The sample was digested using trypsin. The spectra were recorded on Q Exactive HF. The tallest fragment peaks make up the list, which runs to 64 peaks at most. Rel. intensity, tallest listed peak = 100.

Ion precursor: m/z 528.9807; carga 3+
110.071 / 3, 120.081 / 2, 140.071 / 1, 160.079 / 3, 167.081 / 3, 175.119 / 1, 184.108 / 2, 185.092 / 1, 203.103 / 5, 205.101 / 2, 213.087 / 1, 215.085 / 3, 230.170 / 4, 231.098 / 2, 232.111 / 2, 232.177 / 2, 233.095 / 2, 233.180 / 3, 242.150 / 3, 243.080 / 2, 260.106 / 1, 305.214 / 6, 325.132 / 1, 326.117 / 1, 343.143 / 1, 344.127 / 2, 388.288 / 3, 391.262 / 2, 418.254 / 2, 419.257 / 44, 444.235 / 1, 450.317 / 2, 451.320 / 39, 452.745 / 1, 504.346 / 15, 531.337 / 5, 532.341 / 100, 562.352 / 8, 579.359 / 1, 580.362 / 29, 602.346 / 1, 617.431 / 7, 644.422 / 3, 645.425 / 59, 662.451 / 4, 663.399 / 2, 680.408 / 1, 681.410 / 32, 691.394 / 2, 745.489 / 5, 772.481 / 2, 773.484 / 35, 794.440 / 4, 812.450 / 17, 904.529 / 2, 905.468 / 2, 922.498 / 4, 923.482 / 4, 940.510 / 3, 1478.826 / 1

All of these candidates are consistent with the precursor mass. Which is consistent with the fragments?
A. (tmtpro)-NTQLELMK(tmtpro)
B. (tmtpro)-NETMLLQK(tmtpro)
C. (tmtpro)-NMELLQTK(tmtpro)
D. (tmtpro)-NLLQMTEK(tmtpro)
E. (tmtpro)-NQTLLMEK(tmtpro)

It's D: (tmtpro)-NLLQMTEK(tmtpro). Matched ions (b and y): 2 for A, 2 for B, 2 for C, 10 for D and 3 for E.

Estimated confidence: very high
Peak annotations:
| m/z | ion |
|---|---|
| 532.341 | b2 |
| 645.425 | b3 |
| 419.257 | b1 |
| 451.320 | y1 |
| 773.484 | b4 |
| 681.410 | y3 |
| 580.362 | y2 |
| 812.450 | y4 |
| 504.346 | a2 |
| 562.352 | y2-H2O |
| 617.431 | a3 |
| 305.214 | cleaved tag |
| 745.489 | a4 |
| 203.103 | TE-CO internal |
| 794.440 | y4-H2O |
| 922.498 | y5-H2O |
| 923.482 | y5-NH3 |
| 242.150 | LQ internal |
| 940.510 | y5 |
| 215.085 | MT-H2O internal |
| 663.399 | y3-H2O |
| 231.098 | TE internal |
| 205.101 | MT-CO internal |
| 233.095 | MT internal |
| 391.262 | a1 |
| 904.529 | b5 |
| 232.111 | QM-CO internal |
| 213.087 | TE-H2O internal |
| 260.106 | QM internal |